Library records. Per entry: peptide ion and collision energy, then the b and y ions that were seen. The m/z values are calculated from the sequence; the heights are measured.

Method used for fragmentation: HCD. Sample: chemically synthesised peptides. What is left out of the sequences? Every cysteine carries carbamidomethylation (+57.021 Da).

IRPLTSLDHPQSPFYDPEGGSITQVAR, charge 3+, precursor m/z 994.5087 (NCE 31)
(175.119, 6) y1
(246.156, 4) y2
(270.192, 13) b2
(345.224, 3) y3
(473.283, 1) y4
(480.329, 2) b4
(517.293, 17) b9²⁺
(557.796, 9) y11²⁺
(565.819, 5) b10²⁺
(574.331, 7) y5
(615.310, 3) y12²⁺
(629.849, 28) b11²⁺
(673.365, 32) b12²⁺
(687.415, 2) y6
(721.891, 2) b13²⁺
(774.447, 3) y7
(795.425, 12) b14²⁺
(818.902, 10) y15²⁺
(831.468, 5) y8
(862.418, 5) y16²⁺
(876.957, 8) b15²⁺
(888.490, 17) y9
(896.520, 44) b8
(926.447, 6) y17²⁺
(934.471, 53) b16²⁺
(974.974, 17) y18²⁺
(1017.532, 7) y10
(1033.579, 58) b9
(1047.518, 2) b18²⁺
(1104.540, 2) b20²⁺
(1114.585, 100) y11
(1157.559, 2) y21²⁺
(1229.612, 19) y12
(1258.690, 5) b11
(1345.722, 4) b12
(1356.667, 6) y25²⁺
(1392.675, 8) y13
(1539.744, 3) y14
(1636.797, 14) y15
(1723.829, 6) y16

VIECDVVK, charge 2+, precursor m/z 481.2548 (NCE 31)
(147.113, 7) y1
(213.160, 16) b2
(246.181, 8) y2
(345.250, 4) y3
(431.721, 5) y7²⁺
(460.277, 4) y4
(617.260, 1) b5
(620.307, 17) y5
(716.328, 1) b6
(749.350, 100) y6
(862.434, 29) y7

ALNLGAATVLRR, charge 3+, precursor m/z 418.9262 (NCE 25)
(175.119, 2) y1
(185.128, 9) b2
(222.656, 1) y3²⁺
(272.190, 1) y4²⁺
(299.171, 6) b3
(322.714, 1) y5²⁺
(331.220, 1) y2
(358.232, 1) y6²⁺
(393.751, 2) y7²⁺
(412.255, 1) b4
(422.262, 34) y8²⁺
(444.304, 1) y3
(469.277, 1) b5
(478.804, 21) y9²⁺
(535.825, 100) y10²⁺
(543.373, 1) y4
(592.367, 4) y11²⁺
(644.420, 1) y5
(715.457, 1) y6
(786.494, 1) y7
(843.516, 1) y8

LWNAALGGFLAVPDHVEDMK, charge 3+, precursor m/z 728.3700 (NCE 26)
(147.113, 11) y1
(278.153, 21) y2
(300.171, 50) b2
(414.214, 17) b3
(485.251, 12) b4
(485.719, 10) y8²⁺
(556.288, 11) b5
(627.313, 3) y11²⁺
(669.372, 5) b6
(757.869, 30) y14²⁺
(814.411, 24) y15²⁺
(849.930, 35) y16²⁺
(885.448, 18) y17²⁺
(930.483, 5) b9
(942.470, 48) y18²⁺
(970.430, 100) y8
(1069.498, 23) y9
(1140.535, 27) y10
(1253.620, 13) y11

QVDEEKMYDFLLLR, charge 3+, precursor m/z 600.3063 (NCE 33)
(175.119, 32) y1
(228.134, 8) b2
(257.689, 2) y4²⁺
(288.203, 31) y2
(331.223, 2) y5²⁺
(343.161, 1) b3
(401.287, 100) y3
(470.269, 1) y7²⁺
(472.204, 1) b4
(514.371, 79) y4
(535.789, 1) y8²⁺
(569.740, 1) b9²⁺
(599.836, 19) y9²⁺
(601.246, 3) b5
(643.274, 1) b10²⁺
(661.440, 83) y5
(664.358, 8) y10²⁺
(728.879, 4) y11²⁺
(776.466, 72) y6
(786.392, 28) y12²⁺
(835.927, 5) y13²⁺
(860.382, 1) b7
(939.530, 64) y7
(1023.445, 1) b8
(1070.570, 40) y8
(1138.472, 1) b9
(1198.665, 5) y9
(1327.708, 1) y10